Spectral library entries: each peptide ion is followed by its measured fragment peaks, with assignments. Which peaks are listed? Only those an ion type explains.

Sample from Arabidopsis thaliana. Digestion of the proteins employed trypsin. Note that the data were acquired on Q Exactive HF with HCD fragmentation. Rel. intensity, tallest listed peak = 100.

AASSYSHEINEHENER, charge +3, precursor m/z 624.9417
115.087/100 = a2
136.076/11 = immonium Y
143.081/75 = b2
175.119/14 = y1
212.104/13 = b3-H2O
230.113/13 = b3
299.135/11 = b4-H2O
418.203/15 = y3
547.247/21 = y4
577.585/41 = y14^3
601.264/12 = y15^3
653.797/16 = y10^2
684.306/12 = y5
697.306/51 = y11^2
778.842/34 = y12^2
822.355/17 = y13^2
865.871/72 = y14^2
927.400/16 = y7
1040.464/13 = y8
1169.514/16 = y9
Confidence: firm, 99%